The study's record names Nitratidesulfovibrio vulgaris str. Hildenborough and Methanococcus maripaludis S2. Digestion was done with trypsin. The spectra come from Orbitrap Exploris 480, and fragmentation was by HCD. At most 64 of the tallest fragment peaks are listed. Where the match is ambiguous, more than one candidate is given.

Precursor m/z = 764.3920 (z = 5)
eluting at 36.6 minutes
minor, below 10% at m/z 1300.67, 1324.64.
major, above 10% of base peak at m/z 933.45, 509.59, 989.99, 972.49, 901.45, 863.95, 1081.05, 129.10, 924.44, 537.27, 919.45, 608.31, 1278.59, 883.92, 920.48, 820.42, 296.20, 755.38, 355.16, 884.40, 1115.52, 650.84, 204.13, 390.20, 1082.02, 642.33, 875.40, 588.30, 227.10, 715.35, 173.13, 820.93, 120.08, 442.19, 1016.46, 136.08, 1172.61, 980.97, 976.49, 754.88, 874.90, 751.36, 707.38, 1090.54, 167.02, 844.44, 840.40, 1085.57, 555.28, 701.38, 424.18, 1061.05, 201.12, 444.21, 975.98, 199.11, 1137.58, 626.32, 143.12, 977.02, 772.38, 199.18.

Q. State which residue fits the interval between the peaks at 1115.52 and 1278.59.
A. Difference 163.07, in line with tyrosine (Y) (residue mass 163.06).

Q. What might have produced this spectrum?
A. VSDAAKAEEDVYKTGDSVLISIPEQSIAGHVAFGEGK (confidence 0.99)

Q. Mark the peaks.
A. 204.13 -> y2, 390.20 -> y4, 537.27 -> y5, 608.31 -> y6, 707.38 -> y7, 844.44 -> y8, 901.45 -> y9, 972.49 -> y10, 1085.57 -> y11, 1172.61 -> y12, 1300.67 -> y13, 650.84 -> y13^2+, 715.35 -> y14^2+, 509.59 -> y15^3+, 820.42 -> y16^2+, 863.95 -> y17^2+, 920.48 -> y18^2+, 977.02 -> y19^2+, 444.21 -> b5, 772.38 -> b8, 1016.46 -> b10, 1115.52 -> b11, 1278.59 -> b12, 840.40 -> b16^2+, 883.92 -> b17^2+, 933.45 -> b18^2+, 989.99 -> b19^2+, 129.10 -> y1-H2O, 642.33 -> y13-NH3^2+, 754.88 -> y15-H2O^2+, 755.38 -> y15-NH3^2+, 355.16 -> b4-H2O, 555.28 -> b6-NH3, 626.32 -> b7-NH3, 884.40 -> b9-NH3, 874.90 -> b17-H2O^2+, 875.40 -> b17-NH3^2+, 924.44 -> b18-H2O^2+, 980.97 -> b19-H2O^2+, 1081.05 -> b21-H2O^2+, 1137.58 -> b22-H2O^2+, 173.13 -> IS-CO internal, 199.11 -> PE-CO internal, 201.12 -> IS internal, 227.10 -> PE internal, 442.19 -> PEQS internal, 120.08 -> immonium F, 136.08 -> immonium Y

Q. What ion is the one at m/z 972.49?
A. mz=972.49; ion=y10; description=the last 10 residues (AGHVAFGEGK), charge 1+